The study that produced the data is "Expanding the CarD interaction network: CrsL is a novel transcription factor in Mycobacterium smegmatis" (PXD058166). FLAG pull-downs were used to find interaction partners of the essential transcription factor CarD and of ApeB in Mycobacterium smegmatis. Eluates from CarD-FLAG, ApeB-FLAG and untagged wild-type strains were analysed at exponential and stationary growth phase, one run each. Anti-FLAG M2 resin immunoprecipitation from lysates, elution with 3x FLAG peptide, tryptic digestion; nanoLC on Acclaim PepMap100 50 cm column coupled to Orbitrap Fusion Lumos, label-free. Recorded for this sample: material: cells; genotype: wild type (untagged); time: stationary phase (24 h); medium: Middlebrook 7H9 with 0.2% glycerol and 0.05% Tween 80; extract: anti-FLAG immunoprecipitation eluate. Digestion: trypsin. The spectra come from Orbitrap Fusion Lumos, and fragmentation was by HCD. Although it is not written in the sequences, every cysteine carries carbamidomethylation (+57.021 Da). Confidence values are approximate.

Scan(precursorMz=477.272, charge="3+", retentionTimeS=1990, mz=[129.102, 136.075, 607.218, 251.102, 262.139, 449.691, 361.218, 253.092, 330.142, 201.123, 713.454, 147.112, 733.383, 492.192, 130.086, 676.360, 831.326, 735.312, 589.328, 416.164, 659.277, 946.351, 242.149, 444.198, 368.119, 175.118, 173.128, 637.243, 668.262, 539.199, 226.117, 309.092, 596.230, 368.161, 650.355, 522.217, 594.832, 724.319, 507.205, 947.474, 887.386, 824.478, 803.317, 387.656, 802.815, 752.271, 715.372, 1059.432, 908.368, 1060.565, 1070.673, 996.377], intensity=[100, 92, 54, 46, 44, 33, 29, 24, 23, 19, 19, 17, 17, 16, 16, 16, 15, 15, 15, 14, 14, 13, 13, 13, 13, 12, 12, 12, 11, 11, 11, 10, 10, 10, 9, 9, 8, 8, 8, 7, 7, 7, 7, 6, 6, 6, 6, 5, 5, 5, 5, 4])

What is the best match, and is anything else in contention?
LQKLDVGSLDSVR
Posterior probability: 0.99

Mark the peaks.
175.118 = y1, 242.149 = b2, 361.218 = y3, 589.328 = y5, 594.832 = y11++, 676.360 = y6, 715.372 = y7-H2O, 733.383 = y7, 947.474 = y9, 1060.565 = y10

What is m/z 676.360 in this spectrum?
m/z 676.360: y6, the last 6 residues (SLDSVR), charge 1+.